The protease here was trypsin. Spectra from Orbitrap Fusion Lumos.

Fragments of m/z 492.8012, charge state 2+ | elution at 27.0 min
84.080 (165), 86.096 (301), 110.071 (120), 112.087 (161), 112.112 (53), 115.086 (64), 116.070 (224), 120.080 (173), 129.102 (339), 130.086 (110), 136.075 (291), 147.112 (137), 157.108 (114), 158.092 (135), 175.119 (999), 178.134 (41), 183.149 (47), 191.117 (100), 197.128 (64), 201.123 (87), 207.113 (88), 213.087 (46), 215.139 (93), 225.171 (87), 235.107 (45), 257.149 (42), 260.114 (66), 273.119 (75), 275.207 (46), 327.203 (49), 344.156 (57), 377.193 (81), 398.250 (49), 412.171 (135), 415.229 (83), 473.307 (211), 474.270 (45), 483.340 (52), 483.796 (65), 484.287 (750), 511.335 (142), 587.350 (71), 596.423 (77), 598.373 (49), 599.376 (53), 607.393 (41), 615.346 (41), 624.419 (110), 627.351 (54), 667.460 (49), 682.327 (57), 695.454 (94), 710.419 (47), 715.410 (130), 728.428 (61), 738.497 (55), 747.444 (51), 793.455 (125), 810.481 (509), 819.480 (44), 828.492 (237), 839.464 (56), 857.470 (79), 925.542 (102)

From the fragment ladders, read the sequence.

The precursor ion (m/z 492.8012, charge 2+) has a neutral mass of 983.588 Da.

We read the y series from the C-terminus, starting from water plus a proton (19.018):
y1 175.119: +156.101 = R
y ion 474.270: +299.151 = a gap consistent with L/I + W
y ion 587.350: +113.080 = L/I
y ion 715.410: +128.060 = Q
y ion 828.492: +113.082 = L/I
How far from the last y ion to MH+? 156.10 = R

Beginning at a proton (1.007), read the b ions from the N-terminus:
b ion 398.250: +397.243 = a gap, left open
b ion 511.335: +113.085 = L/I
b ion 624.419: +113.084 = L/I
b ion 695.454: +71.035 = A
b ion 810.481: +115.027 = D
The gap from the last b ion to the whole peptide (MH+, less water) is 156.10, which corresponds to R

The matching sequence is RLQLIADR, which has a calculated mass of 983.588 Da. Note that the steps do not separate L from I.

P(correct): 0.99
Peaks accounted for: 175.119: y1, 474.270: y4, 587.350: y5, 715.410: y6, 828.492: y7, 398.250: b3, 511.335: b4, 624.419: b5, 695.454: b6, 810.481: b7, 157.108: y1-H2O, 158.092: y1-NH3, 273.119: y2-NH3, 344.156: y3-NH3, 607.393: b5-NH3, 793.455: b7-NH3, 483.340: a4, 596.423: a5, 667.460: a6, 483.796: p-H2O++, 484.287: p-NH3++, 86.096: Imm-L/I, 112.087: Imm-R-NH3